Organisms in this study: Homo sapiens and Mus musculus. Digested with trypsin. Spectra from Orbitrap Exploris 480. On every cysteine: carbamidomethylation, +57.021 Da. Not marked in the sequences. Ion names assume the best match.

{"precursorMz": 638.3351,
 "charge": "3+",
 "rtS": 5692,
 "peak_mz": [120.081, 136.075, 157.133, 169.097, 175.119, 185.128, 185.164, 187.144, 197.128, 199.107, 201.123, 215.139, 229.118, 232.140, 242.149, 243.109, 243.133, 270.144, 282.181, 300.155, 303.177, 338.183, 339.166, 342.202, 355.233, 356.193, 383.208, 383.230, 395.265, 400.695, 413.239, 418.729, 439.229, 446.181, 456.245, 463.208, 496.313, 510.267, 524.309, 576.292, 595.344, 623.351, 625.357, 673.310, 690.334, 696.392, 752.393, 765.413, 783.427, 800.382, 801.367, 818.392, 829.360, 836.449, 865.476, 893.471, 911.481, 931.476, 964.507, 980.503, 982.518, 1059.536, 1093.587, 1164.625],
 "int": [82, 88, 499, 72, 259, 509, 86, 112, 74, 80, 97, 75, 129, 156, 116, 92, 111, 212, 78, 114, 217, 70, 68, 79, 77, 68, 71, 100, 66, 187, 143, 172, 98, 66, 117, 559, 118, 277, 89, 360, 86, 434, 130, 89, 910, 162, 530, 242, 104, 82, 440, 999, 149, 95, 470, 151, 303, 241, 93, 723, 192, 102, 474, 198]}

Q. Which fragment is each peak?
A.
818.392  y7
690.334  y6
463.208  y4
185.128  internal-AI
157.133  internal-AI-CO
801.367  y7-NH3
576.292  y5
911.481  b10
175.119  y1
765.413  b8-H2O
931.476  y8
303.177  y3
270.144  b3
982.518  b11
696.392  b7
232.140  y2
893.471  b10-H2O
625.357  b6
496.313  b5
242.149  a3
243.133  internal-LE
783.427  b8
1059.536  y10
383.230  b4
836.449  b9-H2O
964.507  b11-H2O
243.109  internal-QN
673.310  y6-NH3
524.309  internal-PAILE
595.344  internal-PAILEA
199.107  b2
282.181  internal-PAI
355.233  a4
215.139  internal-LE-CO
169.097  internal-PA
356.193  internal-IQN
395.265  internal-PAIL
446.181  y4-NH3

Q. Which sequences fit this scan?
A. TPAILEASAGAIQNLCAGR
Match probability: 99%

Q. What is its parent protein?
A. Catenin delta-1 (CTNND1, O60716, Homo sapiens), residues 677 to 695; number of other genes with the same peptide: 2.

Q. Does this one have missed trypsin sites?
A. Zero.